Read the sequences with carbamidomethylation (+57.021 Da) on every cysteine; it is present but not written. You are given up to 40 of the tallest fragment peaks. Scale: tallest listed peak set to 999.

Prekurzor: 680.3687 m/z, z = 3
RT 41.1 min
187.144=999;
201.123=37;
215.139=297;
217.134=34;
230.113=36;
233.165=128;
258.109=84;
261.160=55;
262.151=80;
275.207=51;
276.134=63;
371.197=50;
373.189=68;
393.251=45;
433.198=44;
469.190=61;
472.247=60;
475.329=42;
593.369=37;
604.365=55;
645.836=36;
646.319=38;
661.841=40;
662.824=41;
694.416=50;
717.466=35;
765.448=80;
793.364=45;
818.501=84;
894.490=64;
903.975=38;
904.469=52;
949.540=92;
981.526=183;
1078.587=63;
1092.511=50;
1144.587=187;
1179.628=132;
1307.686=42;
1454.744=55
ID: TLQEIFQTEMTIESIKK
Estimated confidence: 0.90
Mods: none
Error: +9.1 ppm
Intensity explained: 67%
Bond coverage: 11 of 16
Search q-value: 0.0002
Observed mass: 2038.084 Da
Residues whose order the peaks leave open: T1-L2, Q3-E4, T11-I12, S14-I15
Fragment annotation: a2 at 187.144, SI internal at 201.123, b2 at 215.139, QT internal at 230.113, IF-CO internal at 233.165, QE internal at 258.109, IF internal at 261.160, y2 at 275.207, FQ internal at 276.134, b4 at 472.247, y4 at 475.329, y5 at 604.365, y11-NH3²⁺ at 645.836, y7 at 818.501, y15-H2O²⁺ at 903.975, y15-NH3²⁺ at 904.469, y8 at 949.540, y9 at 1078.587, y10 at 1179.628, y11 at 1307.686, y12 at 1454.744

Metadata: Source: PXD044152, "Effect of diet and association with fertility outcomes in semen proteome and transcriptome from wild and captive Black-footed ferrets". Sample organism: Mustela nigripes. Recorded for this sample: material: semen (pooled by diet group); method: C18 nanoLC 60 min, Orbitrap Exploris 480, data-dependent acquisition. Protease used: trypsin.